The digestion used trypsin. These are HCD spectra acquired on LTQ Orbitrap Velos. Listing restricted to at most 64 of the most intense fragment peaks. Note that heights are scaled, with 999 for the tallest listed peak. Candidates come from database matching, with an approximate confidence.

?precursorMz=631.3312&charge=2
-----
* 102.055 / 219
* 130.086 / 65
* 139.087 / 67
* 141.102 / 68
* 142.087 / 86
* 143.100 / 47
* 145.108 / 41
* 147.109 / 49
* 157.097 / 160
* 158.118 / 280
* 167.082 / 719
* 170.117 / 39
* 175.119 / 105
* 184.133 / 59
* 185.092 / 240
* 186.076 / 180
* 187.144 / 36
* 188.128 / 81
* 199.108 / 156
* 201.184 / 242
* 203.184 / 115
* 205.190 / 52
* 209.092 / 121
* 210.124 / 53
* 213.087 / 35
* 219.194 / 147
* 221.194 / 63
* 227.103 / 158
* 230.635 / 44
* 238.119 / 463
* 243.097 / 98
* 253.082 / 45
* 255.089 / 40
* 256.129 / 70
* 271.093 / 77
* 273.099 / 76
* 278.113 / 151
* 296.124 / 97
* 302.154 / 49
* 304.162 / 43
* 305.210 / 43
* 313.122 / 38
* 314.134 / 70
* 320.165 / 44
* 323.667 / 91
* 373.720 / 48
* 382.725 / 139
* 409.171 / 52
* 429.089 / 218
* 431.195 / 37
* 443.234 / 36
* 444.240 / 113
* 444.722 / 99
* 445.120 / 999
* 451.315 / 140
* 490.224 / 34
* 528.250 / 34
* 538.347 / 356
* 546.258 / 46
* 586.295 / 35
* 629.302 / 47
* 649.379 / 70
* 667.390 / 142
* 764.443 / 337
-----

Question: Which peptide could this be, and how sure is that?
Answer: [Acetyl]-AEPSAPESK[iTRAQ8plex] (confidence 99%)

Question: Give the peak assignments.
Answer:
  102.055 Imm-E
  243.097 b2
  305.210 whole tag
  373.720 y4-H2O^2
  382.725 y4^2
  409.171 b4-H2O
  451.315 y1
  538.347 y2
  649.379 y3-H2O
  667.390 y3
  764.443 y4

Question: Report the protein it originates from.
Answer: dolichyl-diphosphooligosaccharide--protein glycotransferase (Stt3b, A0ABK0L9F4, Rattus norvegicus), residues 2 to 10 (other genes whose proteins hold it: 1).

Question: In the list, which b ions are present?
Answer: b2.